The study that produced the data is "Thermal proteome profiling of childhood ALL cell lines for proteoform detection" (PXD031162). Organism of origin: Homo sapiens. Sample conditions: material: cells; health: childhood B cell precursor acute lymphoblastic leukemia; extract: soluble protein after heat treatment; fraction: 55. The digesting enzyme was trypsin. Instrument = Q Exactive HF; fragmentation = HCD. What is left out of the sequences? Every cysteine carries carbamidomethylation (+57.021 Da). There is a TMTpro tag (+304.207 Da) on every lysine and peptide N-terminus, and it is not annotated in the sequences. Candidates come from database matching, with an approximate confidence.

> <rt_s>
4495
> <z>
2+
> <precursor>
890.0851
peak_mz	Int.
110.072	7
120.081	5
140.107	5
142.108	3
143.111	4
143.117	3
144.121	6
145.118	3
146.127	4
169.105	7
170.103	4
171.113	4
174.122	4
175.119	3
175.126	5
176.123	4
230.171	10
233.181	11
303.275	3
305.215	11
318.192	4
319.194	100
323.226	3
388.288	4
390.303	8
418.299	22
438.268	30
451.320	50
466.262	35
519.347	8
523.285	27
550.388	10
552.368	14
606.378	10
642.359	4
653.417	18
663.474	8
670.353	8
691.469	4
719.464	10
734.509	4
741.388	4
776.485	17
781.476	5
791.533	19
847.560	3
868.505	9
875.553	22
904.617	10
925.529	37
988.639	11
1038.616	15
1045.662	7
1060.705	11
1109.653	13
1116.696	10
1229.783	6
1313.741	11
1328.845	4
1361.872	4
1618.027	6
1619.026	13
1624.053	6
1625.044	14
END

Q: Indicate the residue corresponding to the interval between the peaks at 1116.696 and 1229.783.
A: For a gap of 113.087, the match is leucine or isoleucine (L/I), with residue mass 113.084.

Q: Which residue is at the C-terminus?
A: K (lysine).

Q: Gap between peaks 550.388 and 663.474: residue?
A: The distance between the peaks is 113.086, which fits the residue mass of leucine or isoleucine (L/I), 113.084.

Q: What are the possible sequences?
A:
1. LTSLGVIGALVK (confidence 99%)

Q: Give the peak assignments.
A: 451.320 y1 +K, 550.388 y2 +V, 663.474 y3 +L, 734.509 y4 +A, 791.533 y5 +G, 904.617 y6 +I, 1060.705 y8 +GV, 1361.872 y11 +TSL, 418.299 b1 +L, 519.347 b2 +T, 606.378 b3 +S, 719.464 b4 +L, 776.485 b5 +G, 875.553 b6 +V, 988.639 b7 +I, 1045.662 b8 +G, 1116.696 b9 +A, 1229.783 b10 +L, 1328.845 b11 +V, 390.303 a1, 691.469 a4, 847.560 a6, 305.215 whole tag

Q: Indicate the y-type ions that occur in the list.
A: y1, y2, y3, y4, y5, y6, y8 and y11.

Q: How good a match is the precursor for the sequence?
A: theoretical_mz=890.0836; error=+1.7 ppm.

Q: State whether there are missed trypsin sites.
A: It has none.